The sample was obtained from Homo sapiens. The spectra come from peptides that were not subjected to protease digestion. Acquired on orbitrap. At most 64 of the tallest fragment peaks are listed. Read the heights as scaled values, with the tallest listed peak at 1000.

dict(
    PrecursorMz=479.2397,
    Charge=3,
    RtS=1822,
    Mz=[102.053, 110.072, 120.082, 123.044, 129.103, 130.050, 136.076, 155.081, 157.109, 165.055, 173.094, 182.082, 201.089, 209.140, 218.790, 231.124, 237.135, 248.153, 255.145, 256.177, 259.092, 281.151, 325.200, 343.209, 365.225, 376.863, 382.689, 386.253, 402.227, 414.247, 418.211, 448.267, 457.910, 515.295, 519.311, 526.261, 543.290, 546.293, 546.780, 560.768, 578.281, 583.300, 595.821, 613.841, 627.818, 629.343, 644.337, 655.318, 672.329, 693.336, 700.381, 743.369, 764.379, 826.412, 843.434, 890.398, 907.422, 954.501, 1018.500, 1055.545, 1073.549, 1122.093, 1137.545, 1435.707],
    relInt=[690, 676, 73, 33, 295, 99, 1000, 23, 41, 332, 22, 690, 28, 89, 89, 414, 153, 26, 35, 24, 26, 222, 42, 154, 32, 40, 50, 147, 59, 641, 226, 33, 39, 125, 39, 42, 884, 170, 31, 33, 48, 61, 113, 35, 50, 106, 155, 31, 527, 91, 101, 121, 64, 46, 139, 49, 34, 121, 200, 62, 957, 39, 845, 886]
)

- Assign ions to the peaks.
  imm H	110.072
imm Y	136.076
int. AE-CO	173.094
y1+	182.082
int. AE	201.089
int. HV-CO	209.140
int. HV	237.135
b2+	256.177
int. EE	259.092
y2+	281.151
b3-H2O+	325.200
b3+	343.209
y6++	382.689
a4+	386.253
b4+	414.247
y3+	418.211
a5+	515.295
b5-NH3+	526.261
b5+	543.290
b10++	578.281
b11++	627.818
y5-CH4SO+	629.343
a6+	644.337
b6+	672.329
y5+	693.336
y6-CH4SO+	700.381
b7+	743.369
y6+	764.379
b8+	890.398
b9-CH4SO+	954.501
b9+	1018.500
b10-H2O+	1137.545
precursor+	1435.707

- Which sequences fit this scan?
  RVSAEEAM[+15.9949]KHVY [99%]

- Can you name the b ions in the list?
  b2, b3, b4, b5, b6, b7, b8, b9, b10 and b11.

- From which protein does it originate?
  Cyclin-dependent kinase 17 (CDK17, Q00537), residues 461 to 472.